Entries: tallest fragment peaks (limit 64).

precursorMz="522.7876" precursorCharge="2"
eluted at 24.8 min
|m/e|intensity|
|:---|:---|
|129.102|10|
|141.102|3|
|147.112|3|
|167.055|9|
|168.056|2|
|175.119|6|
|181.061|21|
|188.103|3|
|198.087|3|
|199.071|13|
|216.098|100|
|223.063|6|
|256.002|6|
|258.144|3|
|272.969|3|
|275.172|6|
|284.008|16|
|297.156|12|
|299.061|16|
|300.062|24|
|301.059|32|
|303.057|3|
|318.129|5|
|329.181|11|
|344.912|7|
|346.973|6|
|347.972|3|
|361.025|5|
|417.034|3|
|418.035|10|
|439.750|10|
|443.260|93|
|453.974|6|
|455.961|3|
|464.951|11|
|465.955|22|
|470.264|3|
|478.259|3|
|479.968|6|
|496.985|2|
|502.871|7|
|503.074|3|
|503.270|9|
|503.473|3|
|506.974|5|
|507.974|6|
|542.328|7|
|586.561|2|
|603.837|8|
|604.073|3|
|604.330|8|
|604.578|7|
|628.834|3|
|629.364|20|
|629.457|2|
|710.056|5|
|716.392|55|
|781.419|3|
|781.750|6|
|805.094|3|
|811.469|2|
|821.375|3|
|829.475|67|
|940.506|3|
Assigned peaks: y1+ 147.112 | y2+ 275.172 | y4+ 443.260 | y5+ 542.328 | y6+ 629.364 | y7+ 716.392 | y8+ 829.475 | b2+ 216.098 | b3+ 329.181 | y1-H2O+ 129.102 | y2-NH3+ 258.144 | y8-H2O+ 811.469 | y9-NH3+ 940.506 | y9-H2O++ 470.264 | b2-H2O+ 198.087 | b2-NH3+ 199.071 | a2+ 188.103 | internal PAQ 297.156
Leading candidate: SQLSSVPAQK
ID confidence: almost certain, 99%
Calculated monoisotopic mass: 1043.5611 Da | Error: -0.5 ppm | Cleavages seen: 7 of 9 | Source protein: 2'-5'-oligoadenylate synthase 2 (OAS2, P29728) | Location: 6-15 | Organism: Homo sapiens | Precursor neutral mass: 1043.561 Da

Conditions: The sample derives from Homo sapiens. Fragmentation used: HCD.